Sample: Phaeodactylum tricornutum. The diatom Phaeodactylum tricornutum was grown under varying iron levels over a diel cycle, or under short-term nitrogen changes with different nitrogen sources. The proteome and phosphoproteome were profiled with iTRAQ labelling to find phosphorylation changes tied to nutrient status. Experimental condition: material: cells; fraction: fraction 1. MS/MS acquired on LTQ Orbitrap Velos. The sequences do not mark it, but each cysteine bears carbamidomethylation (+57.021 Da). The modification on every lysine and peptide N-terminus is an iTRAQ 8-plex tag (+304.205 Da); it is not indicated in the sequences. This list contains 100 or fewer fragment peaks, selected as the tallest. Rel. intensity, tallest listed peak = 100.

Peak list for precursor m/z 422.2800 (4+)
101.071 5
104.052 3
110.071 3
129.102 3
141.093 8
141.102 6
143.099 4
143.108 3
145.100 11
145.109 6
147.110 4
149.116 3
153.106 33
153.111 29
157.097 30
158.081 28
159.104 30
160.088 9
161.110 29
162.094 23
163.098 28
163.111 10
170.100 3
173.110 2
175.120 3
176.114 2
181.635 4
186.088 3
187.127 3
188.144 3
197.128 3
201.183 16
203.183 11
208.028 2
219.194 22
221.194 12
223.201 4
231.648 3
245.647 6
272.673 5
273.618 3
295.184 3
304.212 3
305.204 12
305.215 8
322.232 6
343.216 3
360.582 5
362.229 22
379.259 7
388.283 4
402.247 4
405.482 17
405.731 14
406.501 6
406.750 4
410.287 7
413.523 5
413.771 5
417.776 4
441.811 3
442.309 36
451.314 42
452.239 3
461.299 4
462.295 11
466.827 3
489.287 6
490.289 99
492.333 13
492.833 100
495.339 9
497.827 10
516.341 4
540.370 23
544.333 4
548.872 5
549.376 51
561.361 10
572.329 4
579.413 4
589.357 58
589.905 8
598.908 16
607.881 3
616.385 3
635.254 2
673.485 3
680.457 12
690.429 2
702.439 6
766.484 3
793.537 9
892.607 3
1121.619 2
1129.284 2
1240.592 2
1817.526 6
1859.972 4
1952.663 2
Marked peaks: 101.071 = imm(Q), 305.215 = whole tag, 362.229 = b1, 417.776 = precursor-H2O++++, 442.309 = y2++, 451.314 = y1, 462.295 = a2, 490.289 = b2, 492.833 = y3++, 540.370 = y4-H2O++, 549.376 = y4++, 561.361 = a3, 572.329 = b3-NH3, 589.357 = b3, 589.905 = y5-H2O++, 598.908 = y5++, 702.439 = b4
Candidate: GQVLTKK
Confidence: 99%
Modifications: only the fixed ones
Formula: C55[13C]21H136N19[15N]3O19
Calculated monoisotopic mass: 1685.0968 Da
Observed mass: 1685.091 Da